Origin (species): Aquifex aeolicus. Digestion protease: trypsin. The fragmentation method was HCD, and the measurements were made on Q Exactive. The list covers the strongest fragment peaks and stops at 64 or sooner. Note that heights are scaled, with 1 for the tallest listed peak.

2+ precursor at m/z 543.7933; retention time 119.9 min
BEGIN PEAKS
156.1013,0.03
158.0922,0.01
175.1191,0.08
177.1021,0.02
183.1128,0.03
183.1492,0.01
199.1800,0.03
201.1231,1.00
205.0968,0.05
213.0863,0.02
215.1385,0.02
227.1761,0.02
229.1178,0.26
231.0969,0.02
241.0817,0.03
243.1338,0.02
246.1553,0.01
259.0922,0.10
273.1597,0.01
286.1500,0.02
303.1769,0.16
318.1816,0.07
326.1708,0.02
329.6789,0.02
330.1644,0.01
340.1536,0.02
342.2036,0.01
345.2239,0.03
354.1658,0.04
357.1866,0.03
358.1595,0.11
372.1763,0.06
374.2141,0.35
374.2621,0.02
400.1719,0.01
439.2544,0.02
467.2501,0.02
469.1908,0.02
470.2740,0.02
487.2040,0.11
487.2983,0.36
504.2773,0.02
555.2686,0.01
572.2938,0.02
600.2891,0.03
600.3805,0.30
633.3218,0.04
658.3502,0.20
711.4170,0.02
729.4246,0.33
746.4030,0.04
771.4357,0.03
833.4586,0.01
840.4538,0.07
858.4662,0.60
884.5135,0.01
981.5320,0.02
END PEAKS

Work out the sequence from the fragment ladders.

With a charge of 2+, the precursor at m/z 543.7933 amounts to 1085.572 Da as a neutral molecule.

Reading from the C-terminal end, the y series starts at water plus a proton (19.018):
y1 175.1191: +156.1013 = R
y2 246.1553: +71.0362 = A
y3 303.1769: +57.0216 = G
y4 374.2141: +71.0372 = A
y5 487.2983: +113.0842 = L/I
y6 600.3805: +113.0822 = L/I
y7 729.4246: +129.0441 = E
y8 858.4662: +129.0416 = E
Beyond the last y ion, up to the whole peptide (MH+): 228.11 = tentatively D + L/I, or E + V, or M + P, order unknown

b fragments, read from the N-terminus, starting with one proton (1.007):
b2 229.1178: +228.1105 = tentatively D + L/I, or E + V, or M + P, order unknown
b3 358.1595: +129.0417 = E
b4 487.2040: +129.0445 = E
b5 600.2891: +113.0851 = L/I

The steps fix (228.1105 Da)EELLAGAR, where a mass stands for residues that they leave open. Mass does not tell L from I, so L stands for either.

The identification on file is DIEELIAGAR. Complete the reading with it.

Gap 228.1105 -> DI (228.111)
Whole peptide: calculated 1085.572 Da, measured 1085.572.

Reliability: confident, 99%
Ions assigned:
- 175.12: y1
- 246.16: y2
- 303.18: y3
- 374.21: y4
- 487.30: y5
- 600.38: y6
- 729.42: y7
- 858.47: y8
- 229.12: b2
- 358.16: b3
- 487.20: b4
- 600.29: b5
- 158.09: y1-NH3
- 286.15: y3-NH3
- 357.19: y4-NH3
- 470.27: y5-NH3
- 711.42: y7-H2O
- 840.45: y8-H2O
- 340.15: b3-H2O
- 469.19: b4-H2O
- 201.12: a2
- 330.16: a3
- 572.29: a5
- 199.18: int(LI-CO)
- 215.14: int(IE-CO)
- 227.18: int(LI)
- 231.10: int(EE-CO)
- 241.08: int(EE-H2O)
- 243.13: int(IE)
- 259.09: int(EE)
- 354.17: int(IEE-H2O)
- 372.18: int(IEE)